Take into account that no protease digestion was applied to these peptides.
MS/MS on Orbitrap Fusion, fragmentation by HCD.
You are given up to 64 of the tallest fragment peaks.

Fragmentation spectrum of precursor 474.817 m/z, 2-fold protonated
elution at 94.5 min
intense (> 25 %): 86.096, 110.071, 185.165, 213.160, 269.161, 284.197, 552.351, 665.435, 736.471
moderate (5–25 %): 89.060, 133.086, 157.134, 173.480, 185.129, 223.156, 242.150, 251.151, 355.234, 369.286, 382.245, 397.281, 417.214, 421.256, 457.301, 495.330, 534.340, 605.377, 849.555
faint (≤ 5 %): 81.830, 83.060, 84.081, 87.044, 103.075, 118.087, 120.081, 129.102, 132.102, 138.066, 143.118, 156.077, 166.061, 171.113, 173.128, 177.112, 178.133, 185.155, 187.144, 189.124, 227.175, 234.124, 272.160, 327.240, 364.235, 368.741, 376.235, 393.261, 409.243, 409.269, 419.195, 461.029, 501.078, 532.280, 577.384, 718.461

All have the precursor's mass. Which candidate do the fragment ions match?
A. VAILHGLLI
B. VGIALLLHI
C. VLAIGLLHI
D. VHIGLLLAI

Candidate C.

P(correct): 99%
Peak labels: [(736.47, "y7"), (86.10, "imm L/I"), (185.17, "a2"), (213.16, "b2"), (269.16, "y2"), (552.35, "y5"), (110.07, "imm H"), (284.20, "b3"), (665.44, "y6"), (251.15, "y2-H2O"), (157.13, "internal LA-CO"), (382.25, "y3"), (849.56, "y8"), (185.13, "internal LA"), (242.15, "internal AIG"), (355.23, "internal LAIG"), (397.28, "b4"), (421.26, "internal GLLH"), (369.29, "a4"), (495.33, "y4"), (132.10, "y1"), (409.27, "b8^2"), (364.24, "y3-H2O"), (171.11, "internal IG"), (227.18, "internal LL"), (143.12, "internal IG-CO"), (368.74, "y7^2")]